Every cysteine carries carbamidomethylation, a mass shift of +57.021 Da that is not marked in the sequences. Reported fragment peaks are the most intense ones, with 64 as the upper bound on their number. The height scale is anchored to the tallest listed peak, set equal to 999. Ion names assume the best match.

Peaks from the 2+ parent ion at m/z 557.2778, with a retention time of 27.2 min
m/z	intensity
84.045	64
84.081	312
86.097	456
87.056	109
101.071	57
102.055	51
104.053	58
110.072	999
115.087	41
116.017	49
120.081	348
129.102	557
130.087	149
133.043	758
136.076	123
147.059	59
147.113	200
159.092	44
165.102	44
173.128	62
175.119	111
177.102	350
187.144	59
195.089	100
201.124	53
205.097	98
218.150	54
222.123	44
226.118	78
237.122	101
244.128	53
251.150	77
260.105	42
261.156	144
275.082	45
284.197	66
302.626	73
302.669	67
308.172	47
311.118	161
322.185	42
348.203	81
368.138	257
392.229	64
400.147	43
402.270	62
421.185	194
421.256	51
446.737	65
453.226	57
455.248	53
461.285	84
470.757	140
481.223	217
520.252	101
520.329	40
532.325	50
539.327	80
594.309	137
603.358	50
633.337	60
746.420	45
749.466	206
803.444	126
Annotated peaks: 110.072 [immonium H], 133.043 [immonium C(cam)], 129.102 [y_1-H2O+], 86.097 [immonium L/I], 84.081 [immonium K-NH3], 368.138 [b_3+], 481.223 [b_4+], 147.113 [y_1+], 421.185 [y_3+], 311.118 [b_2+], 130.087 [y_1-NH3+], 261.156 [y_2+], 470.757 [y_8++], 594.309 [b_5+], 803.444 [y_7+], 87.056 [immonium N], 520.252 [y_4+], 195.089 [internal HG], 284.197 [internal GLI], 633.337 [y_5+], 104.053 [immonium M], 453.226 [a_4+], 244.128 [y_2-NH3+], 421.256 [internal HGLI], 308.172 [internal HGL], 746.420 [y_6+], 275.082 [internal CN], 260.105 [internal VC]
Peptide call: (ac)-MHGLIVCNK (prob. 0.90)
Mods: acetylation on the N-terminus | Precursor error: -5.4 ppm | Matched intensity: 65% | Bonds covered: 8 of 8 | Organism: Echinococcus multilocularis

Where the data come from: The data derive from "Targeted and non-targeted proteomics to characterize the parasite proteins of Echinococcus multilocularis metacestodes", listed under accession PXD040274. The sample was prepared from Echinococcus multilocularis. Conditions of this sample: material: metacestode vesicle tissue; method: nanoLC C18, Q Exactive, data-dependent label-free. Proteolysis was carried out with trypsin. Which fragmentation method? HCD.